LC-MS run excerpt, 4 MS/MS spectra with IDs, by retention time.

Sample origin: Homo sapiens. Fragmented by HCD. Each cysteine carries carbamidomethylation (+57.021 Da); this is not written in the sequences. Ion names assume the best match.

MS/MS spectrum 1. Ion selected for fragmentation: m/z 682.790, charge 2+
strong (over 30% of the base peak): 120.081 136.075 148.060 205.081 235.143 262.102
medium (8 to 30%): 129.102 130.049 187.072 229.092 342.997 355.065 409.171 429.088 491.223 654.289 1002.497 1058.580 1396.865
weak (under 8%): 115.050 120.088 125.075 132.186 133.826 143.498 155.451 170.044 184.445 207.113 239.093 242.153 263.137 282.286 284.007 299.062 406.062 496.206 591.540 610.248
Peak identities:
115.050 → internal GG
120.081 → imm(F)
130.049 → y1-H2O
136.075 → imm(Y)
148.060 → y1
187.072 → y2-H2O
205.081 → y2
229.092 → internal NN
235.143 → a2
262.102 → y3
263.137 → b2
409.171 → y4
491.223 → b4
496.206 → y5
610.248 → y6
654.289 → b5
Leading candidate: YVNNYTNSFGGE
Conf.: 99%
Calculated monoisotopic mass: 1363.5681 Da | Protein's organism: Homo sapiens | Neutral mass: 1363.565 Da

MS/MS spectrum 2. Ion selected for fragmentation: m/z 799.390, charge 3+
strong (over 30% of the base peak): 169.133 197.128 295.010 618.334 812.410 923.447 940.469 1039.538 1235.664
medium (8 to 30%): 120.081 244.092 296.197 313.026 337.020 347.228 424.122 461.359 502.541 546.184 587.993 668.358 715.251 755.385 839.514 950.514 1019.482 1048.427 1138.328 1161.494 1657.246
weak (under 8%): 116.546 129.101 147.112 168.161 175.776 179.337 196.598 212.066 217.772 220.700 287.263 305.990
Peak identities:
120.081 → imm(F)
129.101 → y1-H2O
147.112 → y1
169.133 → internal PV-CO
197.128 → internal PV
244.092 → b3-H2O
296.197 → internal PVV
347.228 → y3
618.334 → y12^2
668.358 → y6
755.385 → y7
812.410 → y8
923.447 → y9-NH3
940.469 → y9
1039.538 → y10
1161.494 → b11
1235.664 → y12
Leading candidate: SSSIQNSDNDLPVVQGSSSFSLK
Conf.: 90%
Calculated monoisotopic mass: 2395.1503 Da | Protein's organism: Homo sapiens | Neutral mass: 2395.148 Da

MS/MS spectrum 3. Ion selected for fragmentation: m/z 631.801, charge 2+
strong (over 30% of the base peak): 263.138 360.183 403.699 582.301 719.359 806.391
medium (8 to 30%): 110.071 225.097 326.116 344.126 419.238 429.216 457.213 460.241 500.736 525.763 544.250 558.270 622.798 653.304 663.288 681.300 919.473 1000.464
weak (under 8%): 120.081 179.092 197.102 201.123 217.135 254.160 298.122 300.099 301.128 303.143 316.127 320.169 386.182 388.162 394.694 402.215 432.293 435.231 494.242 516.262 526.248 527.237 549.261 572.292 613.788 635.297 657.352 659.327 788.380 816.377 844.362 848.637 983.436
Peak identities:
110.071 → imm(H)
120.081 → imm(F)
197.102 → internal SH-CO
201.123 → internal LS
225.097 → internal SH
254.160 → internal RP
263.138 → y2
301.128 → internal HY
320.169 → internal YR
326.116 → b3-H2O
344.126 → b3
360.183 → y5^2
388.162 → internal SHY
394.694 → y6-H2O^2
402.215 → y3-NH3
403.699 → y6^2
419.238 → y3
429.216 → a4
457.213 → b4
460.241 → y7^2
500.736 → b8^2
525.763 → y8^2
549.261 → b9^2
582.301 → y4
622.798 → prec-H2O^2
653.304 → a6
663.288 → b6-H2O
681.300 → b6
719.359 → y5
788.380 → y6-H2O
806.391 → y6
844.362 → b7
919.473 → y7
983.436 → b8-NH3
1000.464 → b8
Leading candidate: (-17.03)-QTMLSHYRPF
Conf.: 99%
Calculated monoisotopic mass: 1261.5914 Da | Protein's organism: Homo sapiens | Neutral mass: 1261.587 Da

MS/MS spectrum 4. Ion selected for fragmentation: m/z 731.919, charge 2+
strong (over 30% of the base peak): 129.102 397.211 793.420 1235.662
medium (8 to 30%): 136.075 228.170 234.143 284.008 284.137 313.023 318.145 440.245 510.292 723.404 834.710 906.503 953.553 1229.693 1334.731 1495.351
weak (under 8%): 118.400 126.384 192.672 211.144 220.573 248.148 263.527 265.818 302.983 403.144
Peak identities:
129.102 → y1-H2O
136.075 → imm(Y)
211.144 → b2-NH3
228.170 → b2
234.143 → y2
284.137 → internal PW
397.211 → y3
440.245 → b4-H2O
510.292 → y4
723.404 → prec-NH3^2
793.420 → y6
906.503 → y7
953.553 → b8
1229.693 → b10
1235.662 → y10
1334.731 → y11
Leading candidate: KVTEVLPWIYSK
Conf.: 99%
Calculated monoisotopic mass: 1461.8232 Da | Protein's organism: Homo sapiens | Neutral mass: 1461.823 Da